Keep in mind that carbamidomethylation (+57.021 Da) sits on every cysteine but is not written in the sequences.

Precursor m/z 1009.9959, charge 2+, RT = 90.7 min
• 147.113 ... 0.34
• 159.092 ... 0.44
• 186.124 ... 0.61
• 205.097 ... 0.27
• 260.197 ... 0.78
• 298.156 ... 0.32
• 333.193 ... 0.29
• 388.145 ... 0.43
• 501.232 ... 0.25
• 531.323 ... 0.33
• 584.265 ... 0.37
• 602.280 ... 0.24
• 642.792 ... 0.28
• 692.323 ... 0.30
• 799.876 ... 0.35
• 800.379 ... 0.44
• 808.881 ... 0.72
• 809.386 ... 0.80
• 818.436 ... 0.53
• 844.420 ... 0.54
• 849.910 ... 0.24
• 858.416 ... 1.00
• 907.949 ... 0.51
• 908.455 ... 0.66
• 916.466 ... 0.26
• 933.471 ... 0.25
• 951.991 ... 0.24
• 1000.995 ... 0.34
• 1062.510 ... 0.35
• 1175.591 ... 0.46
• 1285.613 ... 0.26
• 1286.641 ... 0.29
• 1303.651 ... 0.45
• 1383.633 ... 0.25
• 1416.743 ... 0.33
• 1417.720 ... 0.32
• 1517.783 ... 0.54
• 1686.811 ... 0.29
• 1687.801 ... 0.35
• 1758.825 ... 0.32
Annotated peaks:
ion	m/z
y7	916.466
y15	1686.811
b2	205.097
b3	333.193
b15++	808.881
b16++	858.416
b17++	907.949
b15-H2O++	799.876
b15-NH3++	800.379
b16-NH3++	849.910
precursor-H2O++	1000.995
W immonium	159.092
b15++ M+1	809.386
b17++ M+1	908.455
y15 M+1	1687.801
Potential peptides:
* FGKPGWQSGTGHFTQVVW, moderate, 80%
* anything else, very weak, 20%
Precursor neutral mass: 2017.977 Da

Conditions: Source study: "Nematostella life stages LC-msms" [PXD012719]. Origin (species): Nematostella vectensis. Enzyme used for proteolysis: trypsin. For these measurements the instrument was Q Exactive and fragmentation was done by HCD.